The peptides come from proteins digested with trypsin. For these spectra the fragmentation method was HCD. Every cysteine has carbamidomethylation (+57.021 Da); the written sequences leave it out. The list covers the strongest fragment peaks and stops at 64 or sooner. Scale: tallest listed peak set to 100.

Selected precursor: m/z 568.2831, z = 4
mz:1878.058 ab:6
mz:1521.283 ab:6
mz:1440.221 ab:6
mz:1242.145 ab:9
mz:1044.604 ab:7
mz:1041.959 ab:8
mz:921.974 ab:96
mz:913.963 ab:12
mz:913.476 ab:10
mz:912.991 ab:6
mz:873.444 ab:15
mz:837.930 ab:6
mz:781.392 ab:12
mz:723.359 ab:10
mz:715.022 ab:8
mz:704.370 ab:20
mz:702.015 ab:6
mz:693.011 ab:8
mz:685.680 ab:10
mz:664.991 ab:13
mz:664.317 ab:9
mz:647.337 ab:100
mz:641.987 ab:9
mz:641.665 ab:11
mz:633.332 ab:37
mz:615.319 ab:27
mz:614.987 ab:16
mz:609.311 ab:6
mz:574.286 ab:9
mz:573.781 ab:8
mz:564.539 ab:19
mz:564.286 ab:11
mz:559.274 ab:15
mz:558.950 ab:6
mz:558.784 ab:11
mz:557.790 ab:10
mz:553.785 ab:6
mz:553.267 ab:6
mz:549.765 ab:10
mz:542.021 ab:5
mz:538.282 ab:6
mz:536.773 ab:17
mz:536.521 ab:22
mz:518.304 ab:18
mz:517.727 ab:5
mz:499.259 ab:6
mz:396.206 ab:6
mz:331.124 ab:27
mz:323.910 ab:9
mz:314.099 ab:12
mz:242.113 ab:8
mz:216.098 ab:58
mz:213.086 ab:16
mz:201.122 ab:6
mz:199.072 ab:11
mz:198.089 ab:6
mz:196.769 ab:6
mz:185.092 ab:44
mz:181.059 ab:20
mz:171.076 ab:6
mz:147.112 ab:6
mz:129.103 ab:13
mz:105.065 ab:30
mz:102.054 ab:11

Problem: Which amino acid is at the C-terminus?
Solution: Lysine, symbol K.

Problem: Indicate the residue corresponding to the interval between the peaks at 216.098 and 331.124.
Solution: Delta = 115.026; match: aspartate (D) (residue mass 115.027).

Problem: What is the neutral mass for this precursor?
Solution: 2269.103 Da [(m/z − 1.00728) × 4].

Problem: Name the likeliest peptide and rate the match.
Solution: SQDPPALARSTPGSNSADGGRTK, 0.99

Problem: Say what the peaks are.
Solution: {"647.337": "y20+++", "921.974": "y19++", "216.098": "b2", "185.092": "internal-DP-CO", "633.332": "y6", "615.319": "y6-H2O", "331.124": "b3", "704.370": "y7", "518.304": "y5", "213.086": "internal-DP", "614.987": "y19+++", "873.444": "y18++", "129.103": "y1-H2O", "781.392": "y16++", "314.099": "b3-NH3", "199.072": "b2-NH3", "685.680": "y21+++", "574.286": "y12++ iso1", "573.781": "y12++", "242.113": "internal-PGS", "837.930": "y17++", "553.785": "b11-H2O++", "198.089": "b2-H2O", "396.206": "y8++", "558.950": "y17+++", "147.112": "y1"}

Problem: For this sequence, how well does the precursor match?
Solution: The expected m/z is 568.2835, making the error -0.6 ppm.

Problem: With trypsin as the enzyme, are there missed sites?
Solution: Uncut after R9 and R21; total 2.

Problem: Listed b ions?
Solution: b2 and b3.

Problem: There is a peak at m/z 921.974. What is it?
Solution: For m/z 921.974, the assignment is y19++: the last 19 residues (PALARSTPGSNSADGGRTK), charge 2+.